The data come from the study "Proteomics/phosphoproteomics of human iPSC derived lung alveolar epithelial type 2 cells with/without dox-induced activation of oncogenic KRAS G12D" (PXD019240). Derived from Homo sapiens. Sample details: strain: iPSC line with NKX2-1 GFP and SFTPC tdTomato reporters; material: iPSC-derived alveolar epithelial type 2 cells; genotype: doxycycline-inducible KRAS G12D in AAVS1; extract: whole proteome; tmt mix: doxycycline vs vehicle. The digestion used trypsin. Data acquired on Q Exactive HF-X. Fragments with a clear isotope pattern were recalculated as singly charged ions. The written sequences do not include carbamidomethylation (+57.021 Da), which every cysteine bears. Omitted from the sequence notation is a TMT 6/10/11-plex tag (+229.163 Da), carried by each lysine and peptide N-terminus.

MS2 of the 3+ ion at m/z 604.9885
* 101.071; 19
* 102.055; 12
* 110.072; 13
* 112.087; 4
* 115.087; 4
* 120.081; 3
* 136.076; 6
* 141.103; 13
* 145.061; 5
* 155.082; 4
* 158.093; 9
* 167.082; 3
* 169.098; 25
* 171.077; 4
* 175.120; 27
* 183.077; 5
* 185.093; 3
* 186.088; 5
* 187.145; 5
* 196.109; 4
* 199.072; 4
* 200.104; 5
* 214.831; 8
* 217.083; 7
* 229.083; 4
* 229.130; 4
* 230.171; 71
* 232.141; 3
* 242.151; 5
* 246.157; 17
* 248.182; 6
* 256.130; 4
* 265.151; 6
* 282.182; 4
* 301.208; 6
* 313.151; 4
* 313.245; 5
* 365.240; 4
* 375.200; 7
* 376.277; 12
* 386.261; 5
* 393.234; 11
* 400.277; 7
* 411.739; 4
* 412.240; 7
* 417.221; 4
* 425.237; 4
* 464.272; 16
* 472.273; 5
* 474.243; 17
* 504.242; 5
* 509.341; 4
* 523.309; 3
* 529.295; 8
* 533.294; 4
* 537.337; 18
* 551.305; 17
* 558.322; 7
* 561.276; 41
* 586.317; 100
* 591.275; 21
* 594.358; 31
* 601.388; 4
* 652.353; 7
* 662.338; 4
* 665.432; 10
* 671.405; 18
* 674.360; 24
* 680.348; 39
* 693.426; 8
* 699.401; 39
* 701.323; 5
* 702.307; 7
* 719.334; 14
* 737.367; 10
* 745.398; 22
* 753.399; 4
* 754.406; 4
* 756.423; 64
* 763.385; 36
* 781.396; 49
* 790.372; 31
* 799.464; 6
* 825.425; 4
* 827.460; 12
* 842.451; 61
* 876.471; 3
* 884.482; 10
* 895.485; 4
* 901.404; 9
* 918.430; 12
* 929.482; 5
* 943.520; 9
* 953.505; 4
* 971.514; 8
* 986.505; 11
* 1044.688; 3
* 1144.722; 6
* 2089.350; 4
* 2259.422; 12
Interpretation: AGGGGGLGAGSPALSGGQGR
Confidence in the match: high, 99%
PTMs: only the fixed ones
Precursor mass error: -0.2 ppm
Backbone bonds with an ion: 16 of 19
From protein: Ras-related protein Rab-12 (RAB12, Q6IQ22)
Taxon: Homo sapiens
Observed mass: 1811.944 Da
Residues whose order the peaks leave open: G17-Q18
What each peak is:
586.317: b_6
230.171: tag ion
756.423: b_8
842.451: y_9
561.276: y_6
699.401: b_7
175.120: y_1
674.360: y_7
745.398: y_8
101.071: immonium Q
671.405: a_7
474.243: y_5
827.460: b_9
986.505: y_11
884.482: b_10
158.093: y_1-NH3
943.520: a_11
529.295: b_5
971.514: b_11
558.322: a_6
799.464: a_9
301.208: b_1
186.088: internal GAG
472.273: b_4
929.482: y_10
242.151: internal LGA
953.505: b_11-H2O
112.087: immonium R-NH3
417.221: y_4
256.130: internal SPA
825.425: y_9-NH3
282.182: internal PAL
313.151: internal AGSP
662.338: y_16-H2O²⁺
232.141: y_2